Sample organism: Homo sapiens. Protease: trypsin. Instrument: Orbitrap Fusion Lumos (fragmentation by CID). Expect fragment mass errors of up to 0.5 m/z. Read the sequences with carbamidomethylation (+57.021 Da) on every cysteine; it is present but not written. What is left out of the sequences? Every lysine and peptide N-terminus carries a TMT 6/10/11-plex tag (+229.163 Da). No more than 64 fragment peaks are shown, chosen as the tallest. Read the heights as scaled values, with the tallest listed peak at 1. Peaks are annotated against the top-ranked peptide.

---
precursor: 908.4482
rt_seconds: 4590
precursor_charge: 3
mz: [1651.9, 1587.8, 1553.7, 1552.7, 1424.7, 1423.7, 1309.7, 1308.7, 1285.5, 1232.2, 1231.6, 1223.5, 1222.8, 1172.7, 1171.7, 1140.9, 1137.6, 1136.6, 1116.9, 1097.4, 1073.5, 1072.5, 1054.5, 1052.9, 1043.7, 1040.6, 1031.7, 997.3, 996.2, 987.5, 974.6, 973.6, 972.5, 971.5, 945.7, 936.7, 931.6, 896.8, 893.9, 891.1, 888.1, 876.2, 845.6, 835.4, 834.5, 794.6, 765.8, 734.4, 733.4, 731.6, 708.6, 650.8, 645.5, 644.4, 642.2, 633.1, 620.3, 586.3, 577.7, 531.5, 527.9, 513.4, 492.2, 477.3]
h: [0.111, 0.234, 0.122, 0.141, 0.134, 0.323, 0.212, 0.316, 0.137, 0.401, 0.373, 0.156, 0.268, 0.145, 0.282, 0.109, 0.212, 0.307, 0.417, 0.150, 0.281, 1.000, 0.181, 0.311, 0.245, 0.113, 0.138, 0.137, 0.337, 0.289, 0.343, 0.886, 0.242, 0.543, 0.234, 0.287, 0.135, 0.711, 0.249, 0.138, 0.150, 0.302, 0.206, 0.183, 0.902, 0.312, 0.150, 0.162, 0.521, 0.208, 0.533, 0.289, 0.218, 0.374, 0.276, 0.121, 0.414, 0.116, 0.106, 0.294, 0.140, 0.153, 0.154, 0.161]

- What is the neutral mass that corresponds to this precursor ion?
  By the relation M = (m/z − 1.00728) × 3, M is 2722.323 Da.

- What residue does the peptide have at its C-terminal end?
  R, that is, arginine.

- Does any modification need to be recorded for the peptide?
  Nope.

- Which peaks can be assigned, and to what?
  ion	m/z
y4	492.2
b3-H2O	513.4
b3	531.5
y10 2+	586.3
y5	620.3
b4	644.4
y11 2+	650.8
y12 2+	708.6
b5	731.6
y6	733.4
y6 isotope	734.4
y13 2+	765.8
y14 2+	794.6
y7	834.5
y7 isotope	835.4
b6	845.6
y15 2+	876.2
b15-H2O 2+	936.7
b15 2+	945.7
y8	971.5
y8 isotope	972.5
b7	973.6
b7 isotope	974.6
b16 2+	996.2
y18-H2O 2+	1031.7
y18 2+	1040.6
b17-H2O 2+	1043.7
b17 2+	1052.9
y9-H2O	1054.5
y9	1072.5
y9 isotope	1073.5
y19 2+	1097.4
b18 2+	1116.9
b8	1136.6
b8 isotope	1137.6
y20 2+	1140.9
y10	1171.7
y10 isotope	1172.7
b20-H2O 2+	1222.8
b20 2+	1231.6
b10	1308.7
b10 isotope	1309.7
b11	1423.7
b11 isotope	1424.7
b12	1552.7
b12 isotope	1553.7
y14	1587.8
b13	1651.9

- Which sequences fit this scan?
  TLSISNQYGDDEVTHTLQTESR (prob. 99%)

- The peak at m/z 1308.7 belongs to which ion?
  Ion b10 is the peak at m/z 1308.7: the first 10 residues (TLSISNQYGD), charge 1+.

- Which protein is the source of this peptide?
  Rhotekin (RTKN, Q9BST9), residues 380 to 401.